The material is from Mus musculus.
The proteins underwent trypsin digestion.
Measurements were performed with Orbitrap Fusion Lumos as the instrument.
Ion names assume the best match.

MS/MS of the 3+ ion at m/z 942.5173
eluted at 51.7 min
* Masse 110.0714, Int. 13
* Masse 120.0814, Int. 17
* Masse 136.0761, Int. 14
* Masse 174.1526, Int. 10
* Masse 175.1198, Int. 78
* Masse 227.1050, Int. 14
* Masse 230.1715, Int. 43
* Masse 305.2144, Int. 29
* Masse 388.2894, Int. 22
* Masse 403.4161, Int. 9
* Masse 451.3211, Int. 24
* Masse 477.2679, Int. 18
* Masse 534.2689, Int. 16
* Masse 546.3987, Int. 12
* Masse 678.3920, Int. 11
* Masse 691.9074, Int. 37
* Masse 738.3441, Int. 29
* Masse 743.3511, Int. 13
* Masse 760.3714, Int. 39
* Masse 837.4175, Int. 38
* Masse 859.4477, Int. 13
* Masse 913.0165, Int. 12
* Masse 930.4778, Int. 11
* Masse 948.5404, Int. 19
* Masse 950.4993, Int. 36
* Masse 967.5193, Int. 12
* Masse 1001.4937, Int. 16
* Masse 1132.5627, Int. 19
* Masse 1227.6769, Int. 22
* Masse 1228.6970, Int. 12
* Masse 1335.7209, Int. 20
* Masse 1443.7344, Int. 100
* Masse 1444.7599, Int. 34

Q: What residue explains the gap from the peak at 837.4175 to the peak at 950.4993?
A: Taking the difference yields 113.0818, in agreement with leucine or isoleucine (L/I), residue mass 113.0841.

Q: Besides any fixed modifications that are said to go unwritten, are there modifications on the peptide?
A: Yes, the following: a TMTpro tag on the N-terminus, carbamidomethylation on C3 and a TMTpro tag on K7.

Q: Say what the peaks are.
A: y1 (175.1198); internal-PE (227.1050); cleaved tag (305.2144); b2 (477.2679); y4 (534.2689); internal-LK(tmtpro) (546.3987); b7++ (691.9074); b4 (738.3441); y6-NH3 (743.3511); y6 (760.3714); b5 (837.4175); y7 (859.4477); b11++ (913.0165); y8 (930.4778); b12++ (948.5404); b6 (950.4993); y10 (1132.5627); y13 (1443.7344)

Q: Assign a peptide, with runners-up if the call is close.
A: (tmtpro)-GDC(cam)TVLK(tmtpro)PTLMAAVPEIMDR
Conf.: very strong, 99%

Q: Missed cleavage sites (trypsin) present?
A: Zero.

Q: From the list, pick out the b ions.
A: b2, b4, b5, b6, b7, b11 and b12.